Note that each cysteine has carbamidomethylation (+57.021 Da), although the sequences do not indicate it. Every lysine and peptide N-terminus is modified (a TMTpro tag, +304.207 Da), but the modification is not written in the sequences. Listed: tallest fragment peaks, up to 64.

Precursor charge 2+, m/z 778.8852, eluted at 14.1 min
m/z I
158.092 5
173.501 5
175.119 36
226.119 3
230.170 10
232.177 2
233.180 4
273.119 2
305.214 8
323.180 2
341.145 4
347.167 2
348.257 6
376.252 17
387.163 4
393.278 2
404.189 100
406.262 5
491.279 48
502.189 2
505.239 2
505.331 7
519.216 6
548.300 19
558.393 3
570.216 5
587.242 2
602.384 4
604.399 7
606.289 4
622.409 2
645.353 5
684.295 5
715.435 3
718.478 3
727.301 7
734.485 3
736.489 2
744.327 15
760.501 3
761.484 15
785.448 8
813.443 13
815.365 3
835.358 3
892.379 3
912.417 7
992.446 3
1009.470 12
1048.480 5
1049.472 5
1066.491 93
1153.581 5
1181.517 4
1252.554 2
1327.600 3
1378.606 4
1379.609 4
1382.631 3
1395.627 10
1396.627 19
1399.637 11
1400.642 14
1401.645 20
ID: ADGPPAPQDGGDR
Estimated probability: 99%
Modifications: only the fixed ones; Precursor mass error: +0.5 ppm; Matched intensity: 71%; Cleavages seen: 10 of 12; Protein match: TBC1 domain family, member 10b (Predicted) (Tbc1d10b, A6I9M3); Species: Rattus norvegicus; Order not fixed by the main ion series: P7-Q8, G11-D12
Marked peaks:
158.092 y_1-NH3
175.119 y_1
226.119 int PQ
273.119 y_2-NH3
305.214 intact tag
341.145 int PQD
347.167 y_3
348.257 a_1
376.252 b_1
387.163 y_4-NH3
404.189 y_4
491.279 b_2
502.189 y_5-NH3
505.239 y_10²⁺
519.216 y_5
548.300 b_3
570.216 int PQDGGD
606.289 int PPAPQD
645.353 b_4
727.301 y_7-NH3
744.327 y_7
785.448 a_6
813.443 b_6
815.365 y_8
912.417 y_9
992.446 y_10-NH3
1009.470 y_10
1048.480 y_11-H2O
1049.472 y_11-NH3
1066.491 y_11
1153.581 b_9
1181.517 y_12

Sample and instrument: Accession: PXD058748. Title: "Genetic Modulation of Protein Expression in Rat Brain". The specimen is from Rattus norvegicus. Sample details: material: whole brain. Proteolytic enzyme: trypsin. Precursors were fragmented using HCD; instrument: Orbitrap Fusion.